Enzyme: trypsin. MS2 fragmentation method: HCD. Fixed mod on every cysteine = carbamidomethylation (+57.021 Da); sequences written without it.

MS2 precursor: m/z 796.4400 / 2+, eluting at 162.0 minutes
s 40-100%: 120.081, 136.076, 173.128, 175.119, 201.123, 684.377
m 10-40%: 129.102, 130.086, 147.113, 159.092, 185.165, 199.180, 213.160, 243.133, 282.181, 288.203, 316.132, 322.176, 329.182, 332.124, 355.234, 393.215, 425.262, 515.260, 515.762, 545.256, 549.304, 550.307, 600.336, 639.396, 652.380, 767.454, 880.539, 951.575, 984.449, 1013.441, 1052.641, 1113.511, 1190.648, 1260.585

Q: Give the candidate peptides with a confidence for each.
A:
1. (pyro)-QLPAM(ox)TALQTLHLR | almost certain, 99%

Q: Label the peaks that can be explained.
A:
  175.119 y1
  288.203 y2
  425.262 y3
  639.396 y5
  767.454 y6
  880.539 y7
  951.575 y8
  600.336 y10++
  684.377 y12++
  322.176 b3
  393.215 b4
  652.380 y12-CH4SO++
  282.181 int. LPA
  316.132 int. PAM(ox)

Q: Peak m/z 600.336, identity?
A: At m/z 600.336 the ion is y10++, which denotes the last 10 residues (MTALQTLHLR), charge 2+.